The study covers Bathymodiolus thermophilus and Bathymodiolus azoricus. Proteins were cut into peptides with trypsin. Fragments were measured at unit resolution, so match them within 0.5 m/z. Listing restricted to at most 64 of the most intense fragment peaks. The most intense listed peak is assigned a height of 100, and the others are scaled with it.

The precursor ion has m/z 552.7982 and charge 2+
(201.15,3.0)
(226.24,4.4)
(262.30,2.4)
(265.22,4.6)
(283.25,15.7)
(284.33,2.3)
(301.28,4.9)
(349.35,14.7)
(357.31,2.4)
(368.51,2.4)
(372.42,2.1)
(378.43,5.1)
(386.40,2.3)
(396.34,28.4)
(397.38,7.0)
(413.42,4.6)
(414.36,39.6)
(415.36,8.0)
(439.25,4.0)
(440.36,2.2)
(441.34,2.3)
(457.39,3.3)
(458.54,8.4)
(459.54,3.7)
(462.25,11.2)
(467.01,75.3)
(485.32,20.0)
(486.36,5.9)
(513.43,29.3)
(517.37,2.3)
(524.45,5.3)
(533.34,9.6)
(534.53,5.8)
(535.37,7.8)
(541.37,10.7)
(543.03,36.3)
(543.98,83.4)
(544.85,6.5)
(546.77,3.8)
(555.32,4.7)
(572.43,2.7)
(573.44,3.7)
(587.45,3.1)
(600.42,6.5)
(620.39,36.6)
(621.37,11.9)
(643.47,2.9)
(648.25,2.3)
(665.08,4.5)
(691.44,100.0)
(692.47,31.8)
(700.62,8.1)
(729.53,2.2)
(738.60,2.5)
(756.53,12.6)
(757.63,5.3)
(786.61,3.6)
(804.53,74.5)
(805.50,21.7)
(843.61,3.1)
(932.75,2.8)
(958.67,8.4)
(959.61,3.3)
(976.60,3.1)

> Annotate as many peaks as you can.
262.30 y2
283.25 b3-H2O
301.28 b3
349.35 y3
386.40 a4
396.34 b4-H2O
414.36 b4
415.36 b4 isotope
457.39 a5
462.25 y4
467.01 y9^2
485.32 b5
486.36 b5 isotope
524.45 y10^2
533.34 y5
543.98 prec-H2O^2
555.32 b6-NH3
572.43 b6
620.39 y6
621.37 y6 isotope
643.47 b7
691.44 y7
692.47 y7 isotope
756.53 b8
757.63 b8 isotope
786.61 y8-H2O
804.53 y8
805.50 y8 isotope
843.61 b9
932.75 y9
958.67 b10
959.61 b10 isotope

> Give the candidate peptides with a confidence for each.
GDKLASAISDK - high

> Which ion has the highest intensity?
m/z 691.44 = y7; the last 7 residues (ASAISDK), charge 1+.